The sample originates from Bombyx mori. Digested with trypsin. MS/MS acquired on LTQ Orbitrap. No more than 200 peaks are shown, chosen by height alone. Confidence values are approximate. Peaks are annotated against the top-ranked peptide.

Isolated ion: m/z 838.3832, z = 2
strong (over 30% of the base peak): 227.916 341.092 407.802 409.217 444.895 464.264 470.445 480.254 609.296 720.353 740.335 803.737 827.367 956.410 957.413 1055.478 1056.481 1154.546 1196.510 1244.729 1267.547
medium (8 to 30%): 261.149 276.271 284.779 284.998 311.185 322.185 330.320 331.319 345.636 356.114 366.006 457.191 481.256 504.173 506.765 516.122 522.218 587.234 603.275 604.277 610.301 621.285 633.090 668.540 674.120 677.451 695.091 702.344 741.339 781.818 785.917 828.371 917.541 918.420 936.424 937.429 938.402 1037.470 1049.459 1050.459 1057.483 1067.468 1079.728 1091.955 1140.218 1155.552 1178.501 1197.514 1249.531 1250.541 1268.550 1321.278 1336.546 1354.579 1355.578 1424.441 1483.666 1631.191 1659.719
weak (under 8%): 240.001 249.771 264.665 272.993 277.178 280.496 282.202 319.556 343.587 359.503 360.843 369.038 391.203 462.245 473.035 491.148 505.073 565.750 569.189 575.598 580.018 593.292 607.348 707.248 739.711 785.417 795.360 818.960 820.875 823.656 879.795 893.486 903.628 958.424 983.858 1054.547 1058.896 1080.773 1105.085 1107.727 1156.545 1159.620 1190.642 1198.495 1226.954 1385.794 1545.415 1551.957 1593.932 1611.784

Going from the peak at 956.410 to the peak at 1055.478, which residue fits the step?
gap=99.068; residue=valine (V); residue mass=99.068

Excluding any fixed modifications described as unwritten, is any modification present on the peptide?
Negative.

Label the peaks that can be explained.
[(1055.478, "y9"), (956.410, "y8"), (827.367, "y7"), (609.296, "y5"), (480.254, "y4"), (1056.481, "y9 13C"), (409.217, "y3"), (740.335, "y6"), (1267.547, "b12"), (1154.546, "y10"), (957.413, "y8 13C"), (1196.510, "b11"), (720.353, "b7"), (621.285, "b6"), (828.371, "y7 13C"), (610.301, "y5 13C"), (1354.579, "b13"), (936.424, "b9"), (1049.459, "b10-H2O"), (603.275, "b6-H2O"), (1249.531, "b12-H2O"), (322.185, "y2"), (1268.550, "b12 13C"), (702.344, "b7-H2O"), (1155.552, "y10 13C"), (1197.514, "b11 13C"), (1067.468, "b10"), (741.339, "y6 13C"), (1355.578, "b13 13C"), (1178.501, "b11-H2O"), (1037.470, "y9-H2O"), (522.218, "b5"), (1250.541, "b12-H2O 13C"), (1057.483, "y9 13C2"), (1050.459, "b10-H2O 13C"), (481.256, "y4 13C"), (937.429, "b9 13C"), (604.277, "b6-H2O 13C"), (938.402, "y8-H2O"), (918.420, "b9-H2O"), (958.424, "y8 13C2"), (462.245, "y4-H2O"), (593.292, "a6"), (391.203, "y3-H2O")]

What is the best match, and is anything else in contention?
GSVDYVVESMEASFR
Match confidence: 0.99

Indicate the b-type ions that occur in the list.
b5, b6, b7, b9, b10, b11, b12 and b13.

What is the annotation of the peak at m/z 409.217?
m/z 409.217 = y3; the last 3 residues (SFR), charge 1+.